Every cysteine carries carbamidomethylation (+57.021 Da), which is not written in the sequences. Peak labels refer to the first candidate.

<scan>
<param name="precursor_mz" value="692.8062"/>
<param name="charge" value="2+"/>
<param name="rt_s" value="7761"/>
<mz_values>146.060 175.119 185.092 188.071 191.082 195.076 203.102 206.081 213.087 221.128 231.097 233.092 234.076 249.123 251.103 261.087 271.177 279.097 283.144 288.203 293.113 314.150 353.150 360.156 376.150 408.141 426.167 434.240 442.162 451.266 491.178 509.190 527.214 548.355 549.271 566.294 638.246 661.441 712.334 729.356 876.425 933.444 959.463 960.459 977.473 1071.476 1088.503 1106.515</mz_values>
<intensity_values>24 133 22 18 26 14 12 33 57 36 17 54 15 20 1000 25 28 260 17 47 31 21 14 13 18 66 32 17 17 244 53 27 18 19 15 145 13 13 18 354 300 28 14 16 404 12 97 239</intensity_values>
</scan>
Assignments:
mz,ion
175.119,y1
203.102,internal ET-CO
213.087,internal ET-H2O
221.128,internal TF-CO
231.097,internal ET
249.123,internal TF
251.103,a2
261.087,b2-H2O
271.177,y2-NH3
279.097,b2
288.203,y2
293.113,internal YE
408.141,b3
426.167,internal FYD
434.240,y3-NH3
442.162,internal YDY
451.266,y3
491.178,b4-H2O
509.190,b4
527.214,internal TFYD
549.271,y4-NH3
566.294,y4
638.246,b5-H2O
712.334,y5-NH3
729.356,y5
876.425,y6
959.463,y7-H2O
960.459,y7-H2O iso1
977.473,y7
1088.503,y8-H2O
1106.515,y8
Peptide candidates:
  DYETFYDYLR (0.99)
Theoretical neutral mass: 1383.5983 Da | Precursor error: -0.3 ppm | Bond coverage: 8 of 9 | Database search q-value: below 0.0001 | Residues the ladder does not order: D1-Y2

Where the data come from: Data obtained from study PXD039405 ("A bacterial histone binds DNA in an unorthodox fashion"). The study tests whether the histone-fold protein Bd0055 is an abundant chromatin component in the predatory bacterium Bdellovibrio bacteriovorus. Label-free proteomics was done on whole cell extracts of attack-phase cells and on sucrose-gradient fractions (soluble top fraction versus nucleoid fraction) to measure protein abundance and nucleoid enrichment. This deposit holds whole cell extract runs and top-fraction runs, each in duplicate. The sample: organism: Bdellovibrio bacteriovorus; material: cells; extract: whole cell extract; method: Q Exactive, HCD, 120 min gradient. The protease used was trypsin. Frag. method: HCD.